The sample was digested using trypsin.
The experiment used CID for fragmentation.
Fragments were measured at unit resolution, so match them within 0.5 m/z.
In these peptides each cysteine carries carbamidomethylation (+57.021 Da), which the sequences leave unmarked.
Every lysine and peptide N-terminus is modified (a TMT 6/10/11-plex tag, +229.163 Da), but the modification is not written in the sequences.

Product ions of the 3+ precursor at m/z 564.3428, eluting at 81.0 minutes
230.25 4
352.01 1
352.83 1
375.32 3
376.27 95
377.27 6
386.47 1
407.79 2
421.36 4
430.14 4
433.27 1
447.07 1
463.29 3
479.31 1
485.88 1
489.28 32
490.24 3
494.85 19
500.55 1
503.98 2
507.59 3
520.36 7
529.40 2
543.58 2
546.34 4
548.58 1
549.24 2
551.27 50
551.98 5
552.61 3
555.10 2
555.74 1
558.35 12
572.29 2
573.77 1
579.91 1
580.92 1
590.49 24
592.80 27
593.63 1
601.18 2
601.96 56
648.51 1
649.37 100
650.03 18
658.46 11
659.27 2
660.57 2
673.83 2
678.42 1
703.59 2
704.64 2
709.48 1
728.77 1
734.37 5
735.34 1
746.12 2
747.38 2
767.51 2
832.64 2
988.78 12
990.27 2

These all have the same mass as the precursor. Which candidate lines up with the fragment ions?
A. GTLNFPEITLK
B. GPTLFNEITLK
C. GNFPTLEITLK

Option C: GNFPTLEITLK. Counting the matched b and y ions gives 7 for A, 7 for B and 10 for C.

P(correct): 0.99
Fragment assignments:
376.27,y(1)
377.27,y(1) M+1
407.79,y(5)-H2O++
421.36,b(6)-H2O++
489.28,y(2)
490.24,y(2) M+1
494.85,b(7)++
520.36,a(3)
551.27,b(8)++
558.35,p-H2O+++
590.49,y(3)
592.80,b(9)-H2O++
601.96,b(9)++
649.37,b(10)-H2O++
658.46,b(10)++
703.59,y(4)
988.78,b(7)